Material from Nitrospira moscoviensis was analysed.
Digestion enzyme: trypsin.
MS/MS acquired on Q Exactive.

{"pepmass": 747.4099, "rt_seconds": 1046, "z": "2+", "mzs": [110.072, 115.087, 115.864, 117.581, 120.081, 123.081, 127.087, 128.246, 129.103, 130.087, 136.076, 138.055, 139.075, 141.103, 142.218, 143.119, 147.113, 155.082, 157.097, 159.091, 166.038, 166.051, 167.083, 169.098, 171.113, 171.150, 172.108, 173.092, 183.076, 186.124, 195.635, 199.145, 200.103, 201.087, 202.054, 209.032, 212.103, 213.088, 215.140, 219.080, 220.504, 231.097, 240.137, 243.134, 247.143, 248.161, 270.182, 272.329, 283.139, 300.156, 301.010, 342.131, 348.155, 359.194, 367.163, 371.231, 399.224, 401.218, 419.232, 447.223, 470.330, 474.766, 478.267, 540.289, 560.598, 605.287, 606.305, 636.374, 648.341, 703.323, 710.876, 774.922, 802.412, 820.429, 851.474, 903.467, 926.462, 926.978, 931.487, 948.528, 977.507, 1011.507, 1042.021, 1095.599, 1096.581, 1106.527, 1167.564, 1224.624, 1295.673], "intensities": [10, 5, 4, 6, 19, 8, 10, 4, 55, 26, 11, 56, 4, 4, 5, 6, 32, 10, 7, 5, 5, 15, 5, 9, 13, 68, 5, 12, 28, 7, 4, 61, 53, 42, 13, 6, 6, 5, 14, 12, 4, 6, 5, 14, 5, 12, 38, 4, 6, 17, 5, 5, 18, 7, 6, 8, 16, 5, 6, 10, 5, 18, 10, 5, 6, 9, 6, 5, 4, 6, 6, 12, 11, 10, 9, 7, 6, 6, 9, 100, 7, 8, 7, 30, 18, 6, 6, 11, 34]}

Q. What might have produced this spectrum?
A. VVAEFPANTRYVK
Match probability: 0.99
Also possible: none

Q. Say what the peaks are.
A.
- y1+, 147.113
- y7+, 851.474
- y8+, 948.528
- y8++, 474.766
- y9+, 1095.599
- y10+, 1224.624
- y11+, 1295.673
- y11++, 648.341
- b2+, 199.145
- b3+, 270.182
- b4+, 399.224
- y1-H2O+, 129.103
- y1-NH3+, 130.087
- a2+, 171.150
- a4+, 371.231
- PAN internal, 283.139
- VAE internal, 300.156
- AEF internal, 348.155
- VAEF internal, 447.223
- PANTR internal, 540.289
- imm. F, 120.081
- imm. Y, 136.076

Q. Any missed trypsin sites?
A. 1 altogether: after R10.